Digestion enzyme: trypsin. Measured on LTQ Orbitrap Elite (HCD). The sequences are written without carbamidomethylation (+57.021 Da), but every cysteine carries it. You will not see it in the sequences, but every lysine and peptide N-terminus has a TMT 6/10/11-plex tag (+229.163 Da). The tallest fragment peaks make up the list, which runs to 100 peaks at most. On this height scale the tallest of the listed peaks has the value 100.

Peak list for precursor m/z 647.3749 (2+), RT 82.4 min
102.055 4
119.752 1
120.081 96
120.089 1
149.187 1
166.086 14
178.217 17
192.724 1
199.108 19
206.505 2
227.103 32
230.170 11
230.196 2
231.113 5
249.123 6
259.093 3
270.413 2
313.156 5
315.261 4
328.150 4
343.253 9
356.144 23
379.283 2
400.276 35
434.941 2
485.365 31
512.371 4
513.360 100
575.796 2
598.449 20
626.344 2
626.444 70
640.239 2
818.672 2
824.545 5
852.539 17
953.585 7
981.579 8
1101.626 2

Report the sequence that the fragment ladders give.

The precursor is at m/z 647.3749, its charge is 2+, and its neutral mass is 1292.735 Da.

b ladder as read from the N-terminus, with a proton (1.007) as the base:
b1 343.253: +342.246 = L/I with the terminal +229.16
b2 400.276: +57.023 = G
b3 513.360: +113.084 = L/I
b4 626.444: +113.084 = L/I
b6 852.539: +226.095 = a mass that would fit E + P
b7 981.579: +129.040 = E
What is left from the last b ion to MH+ less water: 294.15 = perhaps F + F

Partial sequence: LGLL<gap 226.095>E<gap 294.15>. Each L may be isoleucine.

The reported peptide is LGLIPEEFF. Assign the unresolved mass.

226.095: PE, 226.095 by calculation
294.15: FF, 294.137 by calculation
Its calculated mass is 1292.722 Da, and the precursor gives 1292.735.

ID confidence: 0.90
Assignments: imm. E 102.055, imm. F 120.081, y1 166.086, PE-CO internal 199.108, PE internal 227.103, cleaved tag 230.170, EE internal 259.093, y2 313.156, a1 315.261, b1 343.253, PEE internal 356.144, b2 400.276, a3 485.365, b3 513.360, a4 598.449, b4 626.444, a6 824.545, b6 852.539, a7 953.585, b7 981.579